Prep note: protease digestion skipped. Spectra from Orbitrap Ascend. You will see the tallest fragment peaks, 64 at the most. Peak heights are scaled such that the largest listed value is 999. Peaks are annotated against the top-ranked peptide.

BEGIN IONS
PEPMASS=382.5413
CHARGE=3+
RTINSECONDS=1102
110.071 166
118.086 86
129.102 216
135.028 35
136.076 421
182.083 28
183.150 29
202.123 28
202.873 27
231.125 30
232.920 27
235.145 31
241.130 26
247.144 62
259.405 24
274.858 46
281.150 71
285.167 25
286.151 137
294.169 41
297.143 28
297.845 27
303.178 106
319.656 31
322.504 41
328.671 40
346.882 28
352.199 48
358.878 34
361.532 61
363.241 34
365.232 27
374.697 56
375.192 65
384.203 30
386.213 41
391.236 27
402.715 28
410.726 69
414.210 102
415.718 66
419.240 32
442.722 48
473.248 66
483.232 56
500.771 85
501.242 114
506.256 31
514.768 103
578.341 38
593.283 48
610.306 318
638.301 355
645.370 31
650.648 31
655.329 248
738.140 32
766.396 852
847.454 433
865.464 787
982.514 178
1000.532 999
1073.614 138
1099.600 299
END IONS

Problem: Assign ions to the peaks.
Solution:
immonium H: 110.071
y1: 118.086
immonium Y: 136.076
y2: 281.150
b2: 286.151
b5 2+: 319.656
int HKV: 365.232
b6-H2O 2+: 374.697
b6-NH3 2+: 375.192
a3: 386.213
int KVY: 391.236
b3: 414.210
a4: 473.248
b4-H2O: 483.232
b4: 501.242
b8-NH3 2+: 506.256
b8 2+: 514.768
a5: 610.306
b5: 638.301
y5: 645.370
b6: 766.396
b7-H2O: 847.454
b7: 865.464

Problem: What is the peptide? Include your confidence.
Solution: REQSHKVYV - 99%